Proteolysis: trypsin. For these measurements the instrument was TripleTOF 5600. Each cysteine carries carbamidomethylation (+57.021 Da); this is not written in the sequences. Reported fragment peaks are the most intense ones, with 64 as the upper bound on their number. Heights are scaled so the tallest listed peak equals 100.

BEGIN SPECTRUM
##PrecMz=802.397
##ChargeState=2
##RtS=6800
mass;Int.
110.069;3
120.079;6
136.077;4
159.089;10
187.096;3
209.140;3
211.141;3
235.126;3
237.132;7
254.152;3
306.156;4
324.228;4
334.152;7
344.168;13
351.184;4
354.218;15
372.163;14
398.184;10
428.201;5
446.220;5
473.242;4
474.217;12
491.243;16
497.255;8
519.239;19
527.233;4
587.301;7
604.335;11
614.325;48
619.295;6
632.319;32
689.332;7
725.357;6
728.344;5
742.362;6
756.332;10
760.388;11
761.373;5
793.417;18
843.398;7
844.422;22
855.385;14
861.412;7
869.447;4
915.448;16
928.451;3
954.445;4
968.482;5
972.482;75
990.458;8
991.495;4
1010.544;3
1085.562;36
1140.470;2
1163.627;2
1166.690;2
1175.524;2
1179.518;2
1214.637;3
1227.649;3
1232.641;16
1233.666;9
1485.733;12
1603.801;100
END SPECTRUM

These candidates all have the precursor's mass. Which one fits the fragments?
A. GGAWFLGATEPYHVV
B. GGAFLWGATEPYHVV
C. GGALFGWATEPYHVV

A; GGAWFLGATEPYHVV.

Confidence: very high, 99%
What each peak is: 972.482 y(9); 614.325 y(5); 1085.562 y(10); 632.319 b(6); 844.422 y(7); 519.239 b(5); 915.448 y(8); 491.243 a(5); 1232.641 y(11); 354.218 y(3); 372.163 b(4); 760.388 b(8); 159.089 immonium W; 398.184 internal PYH; 990.458 b(10); 861.412 b(9); 334.152 internal WF; 689.332 b(7); 725.357 y(6)-H2O; 742.362 b(8)-H2O; 120.079 immonium F; 136.077 immonium Y; 110.069 immonium H; 1214.637 y(11)-H2O